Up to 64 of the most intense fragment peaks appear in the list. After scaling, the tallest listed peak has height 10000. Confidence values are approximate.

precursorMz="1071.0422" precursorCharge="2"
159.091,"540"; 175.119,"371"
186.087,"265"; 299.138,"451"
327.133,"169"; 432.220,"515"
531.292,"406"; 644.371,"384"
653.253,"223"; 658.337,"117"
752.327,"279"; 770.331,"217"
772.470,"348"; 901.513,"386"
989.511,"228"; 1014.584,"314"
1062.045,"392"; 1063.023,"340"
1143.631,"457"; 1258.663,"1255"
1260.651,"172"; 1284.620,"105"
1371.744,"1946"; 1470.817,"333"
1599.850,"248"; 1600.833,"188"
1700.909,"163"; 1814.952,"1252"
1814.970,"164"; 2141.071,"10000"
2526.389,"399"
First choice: YYGGTEVIDEIEKLVQER 99%
Mods: none
Calculated mass: 2140.0688 Da
Intensity explained: 90%
Bond coverage: 15 of 17
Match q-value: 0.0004
Protein: glycine hydroxymethyltransferase (NEMVEDRAFT_v1g184037, A7S060)
Protein positions: 95-112
Organism: Nematostella vectensis
Measured neutral mass: 2140.070 Da
Order not fixed by the main ion series: Q16-E17
Fragment annotation: 2141.07 prec, 1371.74 y11, 1258.66 y10, 1814.95 y16, 432.22 y3, 1143.63 y9, 299.14 a2, 531.29 y4, 1062.05 prec-H2O++, 901.51 y7, 644.37 y5, 175.12 y1, 772.47 y6, 1470.82 y12, 1014.58 y8, 752.33 b7-H2O, 1599.85 y13, 989.51 y17++, 653.25 b6-H2O, 770.33 b7, 327.13 b2, 1700.91 y14

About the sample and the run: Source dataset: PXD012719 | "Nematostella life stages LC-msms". The analysed material came from Nematostella vectensis. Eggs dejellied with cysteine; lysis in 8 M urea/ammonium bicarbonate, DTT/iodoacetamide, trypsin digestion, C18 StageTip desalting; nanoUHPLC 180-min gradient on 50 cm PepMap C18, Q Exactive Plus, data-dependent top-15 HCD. The proteins had been digested by trypsin. Multiply charged fragments may be listed at their singly charged m/z, since the data were charge-deconvoluted.